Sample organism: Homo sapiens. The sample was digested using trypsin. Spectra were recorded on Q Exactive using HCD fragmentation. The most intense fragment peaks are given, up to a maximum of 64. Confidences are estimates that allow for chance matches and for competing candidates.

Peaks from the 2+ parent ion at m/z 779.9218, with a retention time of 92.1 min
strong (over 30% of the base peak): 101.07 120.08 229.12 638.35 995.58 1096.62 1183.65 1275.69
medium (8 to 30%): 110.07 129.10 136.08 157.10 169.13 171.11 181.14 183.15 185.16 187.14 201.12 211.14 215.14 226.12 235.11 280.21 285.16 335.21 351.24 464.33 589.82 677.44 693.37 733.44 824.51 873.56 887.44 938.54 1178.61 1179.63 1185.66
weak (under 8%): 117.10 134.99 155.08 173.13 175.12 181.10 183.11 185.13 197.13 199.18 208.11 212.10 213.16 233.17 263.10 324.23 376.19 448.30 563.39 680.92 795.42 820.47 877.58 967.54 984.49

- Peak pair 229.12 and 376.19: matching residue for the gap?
  They sit 147.07 apart, and that matches phenylalanine (F) (residue mass 147.07).

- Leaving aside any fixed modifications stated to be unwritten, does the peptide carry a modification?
  Affirmative: a heavy SILAC label on R14.

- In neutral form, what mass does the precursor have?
  1557.829 Da, calculated as (m/z − 1.00728) × 2.

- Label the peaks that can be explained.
  m/z 181.14: y1 +R[+6.0201]
m/z 280.21: y2 +V
m/z 351.24: y3 +A
m/z 464.33: y4 +L
m/z 563.39: y5 +V
m/z 677.44: y6 +N
m/z 824.51: y7 +F
m/z 938.54: y8 +N
m/z 995.58: y9 +G
m/z 1096.62: y10 +T
m/z 1183.65: y11 +S
m/z 229.12: b2 +LD
m/z 376.19: b3 +F
m/z 201.12: a2
m/z 120.08: immonium F

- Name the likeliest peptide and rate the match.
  {"LDFSTGNFNVLAVR[+6.0201]": 0.99}